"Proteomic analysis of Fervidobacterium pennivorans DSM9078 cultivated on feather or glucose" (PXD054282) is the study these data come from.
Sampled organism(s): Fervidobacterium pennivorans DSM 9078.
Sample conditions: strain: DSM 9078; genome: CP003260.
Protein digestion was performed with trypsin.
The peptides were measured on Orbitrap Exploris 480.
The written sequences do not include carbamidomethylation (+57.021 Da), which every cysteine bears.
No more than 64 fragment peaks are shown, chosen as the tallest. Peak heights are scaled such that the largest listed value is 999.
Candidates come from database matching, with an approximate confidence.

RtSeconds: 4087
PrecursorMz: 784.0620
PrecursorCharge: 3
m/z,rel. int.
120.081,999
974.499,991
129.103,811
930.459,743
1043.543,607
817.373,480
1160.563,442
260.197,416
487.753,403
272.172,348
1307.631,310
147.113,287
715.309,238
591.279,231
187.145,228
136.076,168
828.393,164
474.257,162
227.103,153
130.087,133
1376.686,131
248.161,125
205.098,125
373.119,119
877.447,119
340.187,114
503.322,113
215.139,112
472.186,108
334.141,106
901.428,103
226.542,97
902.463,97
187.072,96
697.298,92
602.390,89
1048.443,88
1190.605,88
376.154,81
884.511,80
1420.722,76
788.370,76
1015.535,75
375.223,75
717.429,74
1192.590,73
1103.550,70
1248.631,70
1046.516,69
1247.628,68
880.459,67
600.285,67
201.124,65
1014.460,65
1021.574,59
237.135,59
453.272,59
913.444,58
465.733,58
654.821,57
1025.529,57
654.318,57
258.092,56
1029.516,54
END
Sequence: KFEGEPELLFGEPCDVKDIK
Conf.: 99%
Competing matches: -
Molecular formula: C106H164N24O34S | Calculated mass: 2349.1562 Da | Share of listed intensity explained: 78% | Bond coverage: 13 of 19 | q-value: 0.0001 | From protein: AICAR transformylase/IMP cyclohydrolase PurH (Ferpe_1967, H9UES2) | Observed mass: 2349.164 Da | Order not fixed by the main ion series: K1-E5, P6-E7, C14-D15
Ions assigned:
mz,ion
120.081,F immonium
974.499,y8
129.103,y1-H2O
930.459,b8
1043.543,b9
817.373,b7
1160.563,y10
260.197,y2
487.753,y8++
1307.631,y11
147.113,y1
715.309,internal PCDVKD
591.279,b5
227.103,internal EP
130.087,y1-NH3
1376.686,b12
205.098,internal FG
373.119,internal PCD
877.447,y7
340.187,internal PEL
503.322,y4
472.186,internal PCDV
334.141,internal FEG
902.463,a8
187.072,internal EG
602.390,y5
1190.605,b10
1420.722,y12
375.223,y3
1103.550,y9
1248.631,b11 13C
1247.628,b11
880.459,y15++
600.285,internal PCDVK
453.272,internal PELL
465.733,b8++
654.821,y11++ 13C
1025.529,b9-H2O
654.318,y11++
258.092,internal PC